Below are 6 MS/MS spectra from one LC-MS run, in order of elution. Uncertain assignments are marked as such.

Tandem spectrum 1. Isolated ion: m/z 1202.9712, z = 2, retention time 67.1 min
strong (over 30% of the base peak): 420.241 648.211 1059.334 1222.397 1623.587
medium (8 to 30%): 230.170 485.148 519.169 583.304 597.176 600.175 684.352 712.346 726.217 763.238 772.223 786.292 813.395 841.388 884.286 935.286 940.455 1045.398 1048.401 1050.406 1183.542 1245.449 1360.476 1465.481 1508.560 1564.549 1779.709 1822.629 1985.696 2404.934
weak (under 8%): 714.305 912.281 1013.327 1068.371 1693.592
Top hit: (tmtpro)-DYEEVGADSAEGDDEGEEY plus a sodium ion in place of a proton (+21.982 Da), site not determined, probable
Protein match: Tubulin alpha-1C chain (Tuba1c, P68373)
Position in protein: 431-449
Peak assignments:
420.241,b1
519.169,y4
583.304,b2
648.211,y5
684.352,a3
712.346,b3
763.238,y6
813.395,a4
841.388,b4
935.286,y8
940.455,b5
1183.542,b8
1222.397,y11
1465.481,y14
1564.549,y15
1693.592,y16
1822.629,y17
1985.696,y18
2404.934,p

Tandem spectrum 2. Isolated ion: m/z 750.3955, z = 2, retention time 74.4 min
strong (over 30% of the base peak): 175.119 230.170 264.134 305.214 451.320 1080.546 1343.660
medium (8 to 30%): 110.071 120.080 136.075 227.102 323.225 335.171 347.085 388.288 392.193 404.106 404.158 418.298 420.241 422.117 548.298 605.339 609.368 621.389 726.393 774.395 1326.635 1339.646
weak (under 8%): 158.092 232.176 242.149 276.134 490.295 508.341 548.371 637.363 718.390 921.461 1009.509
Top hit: (tmtpro)-N(deam)AGPEFQYIR, confident
Mods: a TMTpro tag on the N-terminus and deamidation on N1
Calculated mass: 1498.7741 Da
Error: +1.6 ppm
Protein match: Collagen alpha-3(VI) chain (Col6a3, E9PWQ3)
Position in protein: 1240-1249
Peak assignments:
120.080,immonium F
136.075,immonium Y
158.092,y1-NH3
175.119,y1
305.214,cleaved tag
420.241,b1
548.298,b3
726.393,y5
774.395,b5
921.461,b6
1009.509,y8
1080.546,y9

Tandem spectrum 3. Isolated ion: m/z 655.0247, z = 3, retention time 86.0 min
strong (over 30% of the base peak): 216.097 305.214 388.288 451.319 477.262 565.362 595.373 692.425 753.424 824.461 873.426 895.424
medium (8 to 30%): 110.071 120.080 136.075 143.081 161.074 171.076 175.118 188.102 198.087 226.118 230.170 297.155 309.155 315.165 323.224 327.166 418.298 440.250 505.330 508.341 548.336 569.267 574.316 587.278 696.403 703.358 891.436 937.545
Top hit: NTVANSPQTLLAGMNK(tmtpro), confident
Mods: a TMTpro tag on K16
Calculated mass: 1962.0529 Da
Error: -0.3 ppm
Protein match: ATP-binding cassette sub-family E member 1 (Abce1, P61222)
Position in protein: 542-557
Peak assignments:
188.102,a2
198.087,b2-H2O
216.097,b2
226.118,internal-PQ
297.155,b3-H2O
305.214,cleaved tag
309.155,internal-PQT-H2O
315.165,b3
327.166,internal-PQT
440.250,internal-PQTL
451.319,y1
548.336,y2-NH3
565.362,y2
569.267,b6-H2O
587.278,b6
696.403,y3
753.424,y4
824.461,y5
895.424,b9-H2O
937.545,y6

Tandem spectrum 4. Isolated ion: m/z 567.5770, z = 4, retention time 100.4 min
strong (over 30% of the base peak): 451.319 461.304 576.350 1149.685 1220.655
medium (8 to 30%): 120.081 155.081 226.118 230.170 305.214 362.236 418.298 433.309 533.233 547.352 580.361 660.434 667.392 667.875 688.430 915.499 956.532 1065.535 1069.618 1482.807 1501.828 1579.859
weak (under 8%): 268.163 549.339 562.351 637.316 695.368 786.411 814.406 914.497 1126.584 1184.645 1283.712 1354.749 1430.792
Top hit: (tmtpro)-GVNLPGAAVDLPAVSEK(tmtpro) with a sodium ion in place of a proton (+21.982 Da); the site is not settled, probable
Protein match: Pyruvate kinase PKM (Pkm, P52480)
Position in protein: 208-224
Peak assignments:
155.081,internal-PG
226.118,internal-PGA
268.163,internal-LPG
305.214,cleaved tag
362.236,b1
433.309,a2
451.319,y1
461.304,b2
533.233,internal-PGAAVD(na)
547.352,a3
562.351,y2-H2O
580.361,y2
660.434,a4
667.392,y3
688.430,b4
1184.645,y8
1220.655,b10
1283.712,y9
1354.749,y10
1430.792,b12
1482.807,y12
1501.828,b13
1579.859,y13

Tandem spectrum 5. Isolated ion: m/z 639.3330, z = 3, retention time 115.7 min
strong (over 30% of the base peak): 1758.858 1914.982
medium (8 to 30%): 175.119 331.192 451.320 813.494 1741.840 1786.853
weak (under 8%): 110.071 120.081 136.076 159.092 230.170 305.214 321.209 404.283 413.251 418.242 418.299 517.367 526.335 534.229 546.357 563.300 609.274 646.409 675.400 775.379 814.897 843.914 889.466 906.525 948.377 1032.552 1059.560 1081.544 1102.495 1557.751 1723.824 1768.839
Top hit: (tmtpro)-SLNSEMDNILANLR plus a sodium ion in place of a proton (+21.982 Da), site not determined, possible
Peak assignments:
175.119,y1
305.214,cleaved tag
813.494,y7
1059.560,y9
1741.840,b13

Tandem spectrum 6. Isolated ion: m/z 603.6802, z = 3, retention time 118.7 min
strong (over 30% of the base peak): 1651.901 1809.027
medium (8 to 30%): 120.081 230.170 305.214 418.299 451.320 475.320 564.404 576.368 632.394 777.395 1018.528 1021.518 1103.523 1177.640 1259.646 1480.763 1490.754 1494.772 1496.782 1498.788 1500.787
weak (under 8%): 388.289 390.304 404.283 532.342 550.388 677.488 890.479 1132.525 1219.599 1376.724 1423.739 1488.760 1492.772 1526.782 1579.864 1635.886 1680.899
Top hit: (tmtpro)-LVDTFLEDVK(tmtpro), carrying a sodium ion in place of a proton (+21.982 Da) at an undetermined site, possible
Peak assignments:
120.081,immonium F
305.214,cleaved tag
390.304,a1
418.299,b1
451.320,y1
550.388,y2
632.394,b3
1177.640,y7
1259.646,b8
1809.027,p

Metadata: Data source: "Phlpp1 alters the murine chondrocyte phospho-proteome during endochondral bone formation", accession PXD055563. The specimen is from Mus musculus. Experimental condition: material: chondrocytes; extract: total protein (unenriched); fraction: 06. Protein digestion was performed with trypsin. Instrument = Orbitrap Fusion Lumos.